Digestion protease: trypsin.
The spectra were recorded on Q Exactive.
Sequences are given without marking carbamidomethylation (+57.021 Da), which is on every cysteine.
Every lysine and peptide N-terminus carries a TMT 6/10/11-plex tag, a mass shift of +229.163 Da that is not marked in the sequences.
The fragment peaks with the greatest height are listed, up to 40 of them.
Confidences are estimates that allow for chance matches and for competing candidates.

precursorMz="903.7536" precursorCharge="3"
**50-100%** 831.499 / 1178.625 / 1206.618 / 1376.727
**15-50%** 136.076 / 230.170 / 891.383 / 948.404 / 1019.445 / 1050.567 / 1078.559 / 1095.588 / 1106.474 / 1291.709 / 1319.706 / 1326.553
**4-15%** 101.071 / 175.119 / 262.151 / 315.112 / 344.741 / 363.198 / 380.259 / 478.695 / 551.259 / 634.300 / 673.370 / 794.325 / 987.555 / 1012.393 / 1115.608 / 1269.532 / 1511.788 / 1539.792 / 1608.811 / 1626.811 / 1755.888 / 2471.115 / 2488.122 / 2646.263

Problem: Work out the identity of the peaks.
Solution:
101.071,imm. Q
136.076,imm. Y
175.119,y1
230.170,tag ion
262.151,y2
315.112,internal GPC
363.198,y3
551.259,y5
634.300,y6-CH4SO
794.325,y7-CH4SO
831.499,b3
891.383,y8-CH4SO
948.404,y9-CH4SO
1012.393,y9
1019.445,y10-CH4SO
1050.567,a5
1078.559,b5
1106.474,y11-CH4SO
1178.625,a6
1206.618,b6
1269.532,y12-CH4SO
1291.709,a7
1319.706,b7
1326.553,y13-CH4SO
1376.727,b8
1511.788,a9
1539.792,b9
1608.811,b10-H2O
1626.811,b10

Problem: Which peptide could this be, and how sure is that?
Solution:
1) KEDSCQLGYSAGPCM[Oxidation]GMTSR 0.95

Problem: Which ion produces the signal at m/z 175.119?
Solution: At m/z 175.119: y1, corresponding to the last residue (R), charge 1+.

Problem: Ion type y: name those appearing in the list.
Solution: y1, y2, y3, y5 and y9.

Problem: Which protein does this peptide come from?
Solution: Protein AMBP (AMBP, P02760), residues 227 to 246.